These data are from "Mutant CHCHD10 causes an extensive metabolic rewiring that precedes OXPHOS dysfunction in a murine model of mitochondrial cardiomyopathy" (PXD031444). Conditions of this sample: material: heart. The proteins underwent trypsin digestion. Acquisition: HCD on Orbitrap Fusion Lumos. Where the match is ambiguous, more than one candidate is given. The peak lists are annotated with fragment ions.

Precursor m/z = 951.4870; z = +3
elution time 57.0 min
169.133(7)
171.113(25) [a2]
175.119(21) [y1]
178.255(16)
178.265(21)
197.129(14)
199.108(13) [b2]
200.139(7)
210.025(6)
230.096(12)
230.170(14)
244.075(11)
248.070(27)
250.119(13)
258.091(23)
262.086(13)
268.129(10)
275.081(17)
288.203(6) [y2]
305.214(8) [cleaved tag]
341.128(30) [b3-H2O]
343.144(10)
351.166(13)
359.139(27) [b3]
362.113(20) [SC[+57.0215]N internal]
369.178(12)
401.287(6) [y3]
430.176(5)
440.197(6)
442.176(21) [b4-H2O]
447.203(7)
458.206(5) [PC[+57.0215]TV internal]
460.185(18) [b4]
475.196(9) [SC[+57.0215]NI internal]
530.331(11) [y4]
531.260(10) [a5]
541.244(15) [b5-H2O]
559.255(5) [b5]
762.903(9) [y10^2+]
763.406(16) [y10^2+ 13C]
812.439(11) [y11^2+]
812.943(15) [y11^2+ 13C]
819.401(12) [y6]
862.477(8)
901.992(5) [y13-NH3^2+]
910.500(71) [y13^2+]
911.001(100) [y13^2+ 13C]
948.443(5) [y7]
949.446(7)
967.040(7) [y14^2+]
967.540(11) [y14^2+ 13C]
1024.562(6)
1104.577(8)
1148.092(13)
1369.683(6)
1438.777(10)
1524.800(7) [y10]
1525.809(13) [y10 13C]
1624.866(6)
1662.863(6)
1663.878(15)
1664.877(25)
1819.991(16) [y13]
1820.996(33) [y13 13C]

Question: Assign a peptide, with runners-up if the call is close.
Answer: TPC[+57.0215]TVSC[+57.0215]NIPVVSGK[+304.2071]EC[+57.0215]EEIIR
Match confidence: very high

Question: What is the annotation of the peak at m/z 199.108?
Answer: The identity of the m/z 199.108 peak is b2: the first 2 residues (TP), charge 1+.

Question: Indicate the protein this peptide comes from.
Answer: Fibrinogen beta chain (Fgb, Q8K0E8), residues 215 to 236.